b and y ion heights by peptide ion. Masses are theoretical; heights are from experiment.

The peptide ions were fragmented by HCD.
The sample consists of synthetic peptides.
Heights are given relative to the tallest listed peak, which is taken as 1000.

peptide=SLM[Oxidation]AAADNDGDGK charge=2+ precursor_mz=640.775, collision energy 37
201.123 [370] = b2
204.134 [500] = y2
319.161 [170] = y3
348.159 [320] = b3
376.183 [520] = y4
419.196 [100] = b4
491.210 [250] = y5
605.253 [400] = y6
720.279 [430] = y7
791.317 [1000] = y8
862.354 [690] = y9
933.391 [640] = y10

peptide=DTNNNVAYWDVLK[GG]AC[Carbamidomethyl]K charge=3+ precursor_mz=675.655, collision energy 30
147.113 [270] = y1
217.082 [320] = b2
307.143 [390] = y2
310.663 [40] = y4++
331.125 [40] = b3
367.205 [130] = y5++
378.181 [630] = y3
416.739 [110] = y6++
445.168 [50] = b4
559.211 [120] = b5
567.292 [310] = y8++
620.318 [910] = y4
648.824 [130] = y9++
658.279 [230] = b6
684.342 [180] = y10++
729.316 [120] = b7
733.403 [890] = y5
733.877 [70] = y11++
790.898 [80] = y12++
832.471 [550] = y6
847.920 [50] = y13++
904.941 [50] = y14++
947.498 [1000] = y7
1133.577 [570] = y8
1296.641 [260] = y9
1367.678 [260] = y10
1466.746 [40] = y11

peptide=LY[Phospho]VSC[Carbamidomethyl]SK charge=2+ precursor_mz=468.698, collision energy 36
147.113 [210] = y1
234.145 [470] = y2
357.121 [820] = b2
394.175 [470] = y3
456.189 [170] = b3
481.208 [1000] = y4
543.221 [50] = b4
580.276 [690] = y5
823.306 [560] = y6

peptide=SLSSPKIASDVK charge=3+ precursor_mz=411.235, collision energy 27
147.113 [230] = y1
201.123 [320] = b2
246.181 [780] = y2
288.155 [20] = b3
361.208 [20] = y3
380.732 [30] = y7++
429.258 [720] = y8++
448.240 [70] = y4
472.774 [160] = y9++
516.290 [1000] = y10++
519.277 [210] = y5
572.832 [120] = y11++
600.335 [10] = b6
632.361 [240] = y6
713.419 [20] = b7
760.456 [70] = y7
857.509 [150] = y8

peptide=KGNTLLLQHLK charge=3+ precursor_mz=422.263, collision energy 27
147.113 [90] = y1
199.132 [20] = y3++
257.653 [40] = b5++
260.197 [110] = y2
263.161 [20] = y4++
300.167 [40] = b3
319.703 [170] = y5++
376.245 [130] = y6++
397.256 [290] = y3
401.214 [470] = b4
503.296 [80] = b9++
514.298 [630] = b5
525.314 [380] = y4
540.332 [20] = y9++
559.838 [40] = b10++
568.843 [110] = y10++
627.382 [390] = b6
638.398 [1000] = y5
740.466 [40] = b7
751.482 [600] = y6
864.567 [30] = y7
868.525 [60] = b8

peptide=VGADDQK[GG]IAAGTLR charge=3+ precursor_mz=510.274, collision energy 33
157.097 [140] = b2
175.119 [100] = y1
228.134 [30] = b3
343.161 [40] = b4
389.251 [40] = y3
446.272 [330] = y4
458.188 [40] = b5
517.309 [610] = y5
586.247 [50] = b6
588.346 [1000] = y6
701.430 [430] = y7
715.373 [60] = y13++
828.385 [130] = b7
943.568 [90] = y8
1071.627 [20] = y9

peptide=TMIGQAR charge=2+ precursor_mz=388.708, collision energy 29
175.119 [140] = y1
233.095 [200] = b2
246.156 [10] = y2
374.215 [30] = y3
431.236 [600] = y4
544.320 [1000] = y5
675.361 [60] = y6

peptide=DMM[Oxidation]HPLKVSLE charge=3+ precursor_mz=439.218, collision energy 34
148.060 [1000] = y1
247.075 [40] = b2
261.145 [150] = y2
393.242 [260] = y7++
394.110 [30] = b3
447.245 [20] = y4
461.771 [130] = y8++
528.254 [20] = b9++
531.169 [60] = b4
535.289 [100] = y9++
575.340 [100] = y5
600.809 [20] = y10++
688.424 [40] = y6
741.306 [20] = b6
785.477 [220] = y7
869.401 [20] = b7
922.536 [10] = y8